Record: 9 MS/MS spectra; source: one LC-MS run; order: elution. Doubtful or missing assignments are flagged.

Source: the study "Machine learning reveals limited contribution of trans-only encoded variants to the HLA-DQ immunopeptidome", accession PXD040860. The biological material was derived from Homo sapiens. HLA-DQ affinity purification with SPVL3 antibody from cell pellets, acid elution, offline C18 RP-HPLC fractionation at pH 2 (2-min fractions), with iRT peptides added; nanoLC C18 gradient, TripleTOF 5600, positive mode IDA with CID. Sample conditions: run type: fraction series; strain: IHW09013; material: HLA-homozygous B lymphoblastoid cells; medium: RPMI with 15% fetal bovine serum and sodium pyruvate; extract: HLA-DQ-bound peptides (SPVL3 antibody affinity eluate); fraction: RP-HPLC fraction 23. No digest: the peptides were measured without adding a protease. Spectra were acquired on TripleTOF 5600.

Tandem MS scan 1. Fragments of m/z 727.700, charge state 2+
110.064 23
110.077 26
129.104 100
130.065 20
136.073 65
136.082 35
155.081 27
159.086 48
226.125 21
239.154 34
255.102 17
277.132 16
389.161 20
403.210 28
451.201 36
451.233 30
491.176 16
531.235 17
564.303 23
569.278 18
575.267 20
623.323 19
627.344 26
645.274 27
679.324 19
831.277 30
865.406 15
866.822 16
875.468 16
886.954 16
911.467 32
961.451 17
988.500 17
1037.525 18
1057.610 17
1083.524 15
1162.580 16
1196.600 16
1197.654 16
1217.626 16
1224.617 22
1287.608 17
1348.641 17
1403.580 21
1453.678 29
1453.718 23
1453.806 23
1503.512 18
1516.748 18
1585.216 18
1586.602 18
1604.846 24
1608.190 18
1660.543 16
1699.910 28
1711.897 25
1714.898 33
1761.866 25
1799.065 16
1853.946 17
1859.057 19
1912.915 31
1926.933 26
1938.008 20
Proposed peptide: no reliable match

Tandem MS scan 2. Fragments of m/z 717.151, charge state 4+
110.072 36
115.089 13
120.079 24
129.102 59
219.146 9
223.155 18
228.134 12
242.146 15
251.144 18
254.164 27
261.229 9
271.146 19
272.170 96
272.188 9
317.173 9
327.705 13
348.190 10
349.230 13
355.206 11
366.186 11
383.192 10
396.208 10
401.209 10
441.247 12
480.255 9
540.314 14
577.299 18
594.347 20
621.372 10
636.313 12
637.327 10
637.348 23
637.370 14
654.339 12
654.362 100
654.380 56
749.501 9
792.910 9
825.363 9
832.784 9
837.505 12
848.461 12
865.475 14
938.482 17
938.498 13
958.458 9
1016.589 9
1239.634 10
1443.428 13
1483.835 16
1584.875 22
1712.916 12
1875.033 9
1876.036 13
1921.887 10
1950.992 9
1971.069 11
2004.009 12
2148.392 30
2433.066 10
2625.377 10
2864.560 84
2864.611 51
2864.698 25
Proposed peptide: LQKKEIHLYQTFVVQLQDPREPR (90%)
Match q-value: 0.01; Protein match: Cytokine receptor common subunit gamma (IL2RG, P31785); Residues: 117-139; Protein's organism: Homo sapiens
Identified fragments: 110.07 is imm(H); 120.08 is imm(F); 242.15 is b(2); 272.17 is y(2); 348.19 is TFV internal; 401.21 is y(3); 480.26 is PREP internal; 637.35 is y(5)-NH3; 654.36 is y(5); 792.91 is y(13)++; 832.78 is y(20)+++; 848.46 is y(14)-NH3++; 865.48 is b(21)+++; 938.48 is y(15)++; 1239.63 is y(20)-H2O++; 1584.88 is y(13); 1712.92 is y(14); 1971.07 is y(16)-H2O

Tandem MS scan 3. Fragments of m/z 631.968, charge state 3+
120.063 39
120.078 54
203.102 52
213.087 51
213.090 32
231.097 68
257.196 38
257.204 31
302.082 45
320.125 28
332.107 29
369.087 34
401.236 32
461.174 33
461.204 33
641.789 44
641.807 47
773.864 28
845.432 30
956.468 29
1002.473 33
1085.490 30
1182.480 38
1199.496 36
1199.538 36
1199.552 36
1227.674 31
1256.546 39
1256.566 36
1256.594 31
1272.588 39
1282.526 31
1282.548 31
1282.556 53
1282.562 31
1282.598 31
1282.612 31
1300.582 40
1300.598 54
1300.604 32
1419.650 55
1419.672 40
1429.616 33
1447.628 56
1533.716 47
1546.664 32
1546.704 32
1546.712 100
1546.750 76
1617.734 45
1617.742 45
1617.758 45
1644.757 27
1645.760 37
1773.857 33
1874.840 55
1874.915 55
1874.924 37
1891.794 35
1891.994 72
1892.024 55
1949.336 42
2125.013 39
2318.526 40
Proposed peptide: NCNAIRHFENTFVVET (80%)
Identified fragments: 120.08 is imm(F); 231.10 is y(2)-H2O; 332.11 is b(3); 641.79 is b(11)-H2O++; 773.86 is b(13)++; 956.47 is b(8); 1085.49 is b(9); 1199.54 is b(10); 1272.59 is a(11); 1282.56 is b(11)-H2O; 1300.58 is b(11); 1419.65 is a(12); 1429.62 is b(12)-H2O; 1447.63 is b(12); 1546.71 is b(13); 1645.76 is b(14)

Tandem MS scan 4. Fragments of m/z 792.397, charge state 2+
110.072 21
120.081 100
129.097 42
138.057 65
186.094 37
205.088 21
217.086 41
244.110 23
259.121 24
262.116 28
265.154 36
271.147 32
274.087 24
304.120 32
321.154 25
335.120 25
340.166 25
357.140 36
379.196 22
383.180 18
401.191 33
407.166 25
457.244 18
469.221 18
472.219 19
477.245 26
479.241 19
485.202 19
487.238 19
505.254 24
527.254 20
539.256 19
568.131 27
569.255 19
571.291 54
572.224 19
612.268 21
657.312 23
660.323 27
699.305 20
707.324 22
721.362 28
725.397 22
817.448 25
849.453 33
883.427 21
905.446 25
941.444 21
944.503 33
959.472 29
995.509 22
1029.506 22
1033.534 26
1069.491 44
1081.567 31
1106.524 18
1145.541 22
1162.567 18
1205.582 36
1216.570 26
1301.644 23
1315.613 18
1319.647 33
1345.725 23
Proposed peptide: SESAQSKMLSGVGGFV (65%)
Identified fragments: 120.08 is imm(F); 217.09 is b(2); 265.15 is y(2); 304.12 is b(3); 357.14 is b(4)-H2O; 379.20 is y(4); 485.20 is b(5)-H2O; 572.22 is b(6)-H2O; 660.32 is b(14)++; 1081.57 is y(11); 1106.52 is b(11); 1205.58 is b(12); 1301.64 is b(14)-H2O; 1319.65 is b(14)

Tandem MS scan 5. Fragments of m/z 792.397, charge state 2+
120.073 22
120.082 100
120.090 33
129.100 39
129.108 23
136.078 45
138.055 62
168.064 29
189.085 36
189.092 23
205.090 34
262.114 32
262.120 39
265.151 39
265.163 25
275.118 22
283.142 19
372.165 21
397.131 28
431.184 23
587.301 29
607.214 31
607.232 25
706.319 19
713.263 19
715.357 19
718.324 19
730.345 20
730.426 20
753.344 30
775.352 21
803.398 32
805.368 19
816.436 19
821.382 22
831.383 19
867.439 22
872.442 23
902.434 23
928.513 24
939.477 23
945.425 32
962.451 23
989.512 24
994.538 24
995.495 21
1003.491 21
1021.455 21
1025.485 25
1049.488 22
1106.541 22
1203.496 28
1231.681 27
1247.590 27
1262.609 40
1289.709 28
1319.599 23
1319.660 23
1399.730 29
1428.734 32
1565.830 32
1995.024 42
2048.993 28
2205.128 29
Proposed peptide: SESAQSKMLSGVGGFV (50%)
Identified fragments: 120.08 is imm(F); 189.09 is a(2); 265.15 is y(2); 718.32 is b(7); 831.38 is b(8)-H2O; 945.43 is b(9)-NH3; 962.45 is b(9); 994.54 is y(10); 1049.49 is b(10); 1262.61 is b(13); 1319.60 is b(14)

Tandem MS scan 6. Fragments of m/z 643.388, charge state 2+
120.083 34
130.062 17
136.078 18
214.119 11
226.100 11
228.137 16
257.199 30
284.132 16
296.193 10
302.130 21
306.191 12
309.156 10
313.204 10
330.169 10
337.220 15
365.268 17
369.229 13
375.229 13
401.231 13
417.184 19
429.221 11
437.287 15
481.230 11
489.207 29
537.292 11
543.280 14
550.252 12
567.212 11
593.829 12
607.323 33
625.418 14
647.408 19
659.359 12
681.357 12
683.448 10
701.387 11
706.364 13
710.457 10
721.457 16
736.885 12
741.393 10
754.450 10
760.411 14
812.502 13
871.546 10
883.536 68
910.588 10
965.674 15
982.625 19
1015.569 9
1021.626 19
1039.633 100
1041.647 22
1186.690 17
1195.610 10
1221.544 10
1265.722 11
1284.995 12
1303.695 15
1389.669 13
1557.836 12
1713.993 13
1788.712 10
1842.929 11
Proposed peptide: VFGVALRKLGPE (95%)
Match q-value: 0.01; Protein match: Neutral amino acid transporter B(0) (SLC1A5, Q15758); Residues: 240-251; Protein's organism: Homo sapiens
Identified fragments: 120.08 is imm(F); 302.13 is y(3); 812.50 is y(7); 871.55 is b(8); 883.54 is y(8); 1021.63 is y(10)-H2O; 1039.63 is y(10); 1041.65 is b(10); 1186.69 is y(11)

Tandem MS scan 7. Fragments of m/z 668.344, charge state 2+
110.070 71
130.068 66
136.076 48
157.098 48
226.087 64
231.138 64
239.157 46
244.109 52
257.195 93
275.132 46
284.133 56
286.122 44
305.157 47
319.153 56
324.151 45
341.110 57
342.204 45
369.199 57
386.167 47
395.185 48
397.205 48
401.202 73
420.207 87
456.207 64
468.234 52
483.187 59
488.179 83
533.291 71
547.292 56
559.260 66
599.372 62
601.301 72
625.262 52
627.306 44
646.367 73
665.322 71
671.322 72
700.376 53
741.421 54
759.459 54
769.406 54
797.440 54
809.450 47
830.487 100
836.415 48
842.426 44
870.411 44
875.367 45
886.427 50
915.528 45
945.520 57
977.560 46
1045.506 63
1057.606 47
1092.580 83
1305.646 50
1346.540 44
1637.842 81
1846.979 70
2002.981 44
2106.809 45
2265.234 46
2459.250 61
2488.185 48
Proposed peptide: no confident match

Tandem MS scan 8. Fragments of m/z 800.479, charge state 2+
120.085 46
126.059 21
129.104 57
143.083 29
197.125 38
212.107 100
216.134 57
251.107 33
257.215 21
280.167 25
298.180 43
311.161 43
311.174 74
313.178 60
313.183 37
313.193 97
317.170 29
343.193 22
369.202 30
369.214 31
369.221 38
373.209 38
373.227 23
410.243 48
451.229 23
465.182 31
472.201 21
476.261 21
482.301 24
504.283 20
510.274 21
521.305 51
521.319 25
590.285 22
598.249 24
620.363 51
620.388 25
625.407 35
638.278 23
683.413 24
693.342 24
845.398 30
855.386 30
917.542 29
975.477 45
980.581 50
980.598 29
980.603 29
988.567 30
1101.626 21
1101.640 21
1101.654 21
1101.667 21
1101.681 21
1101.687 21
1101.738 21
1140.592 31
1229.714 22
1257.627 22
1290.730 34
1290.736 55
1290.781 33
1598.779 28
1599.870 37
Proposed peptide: VPLPNVPSIALPSKPA (90%)
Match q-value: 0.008
Identified fragments: 197.13 is b(2); 298.18 is y(3)-NH3; 504.28 is b(5)-NH3; 521.31 is b(5); 620.39 is b(6); 683.41 is y(7); 917.54 is b(9); 980.58 is y(10); 988.57 is b(10); 1101.67 is b(11); 1290.74 is y(13)

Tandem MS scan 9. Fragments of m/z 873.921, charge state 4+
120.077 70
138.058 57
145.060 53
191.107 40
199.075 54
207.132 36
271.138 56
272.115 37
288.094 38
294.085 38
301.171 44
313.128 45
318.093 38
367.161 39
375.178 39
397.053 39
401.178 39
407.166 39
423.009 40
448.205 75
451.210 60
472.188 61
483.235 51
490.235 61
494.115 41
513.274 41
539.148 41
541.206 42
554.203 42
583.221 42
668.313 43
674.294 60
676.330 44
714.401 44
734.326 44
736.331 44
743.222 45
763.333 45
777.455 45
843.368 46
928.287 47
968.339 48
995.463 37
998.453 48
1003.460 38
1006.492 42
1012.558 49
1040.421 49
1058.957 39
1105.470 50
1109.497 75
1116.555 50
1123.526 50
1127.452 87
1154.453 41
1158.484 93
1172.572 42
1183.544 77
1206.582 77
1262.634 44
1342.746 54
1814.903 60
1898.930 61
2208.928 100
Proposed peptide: not identified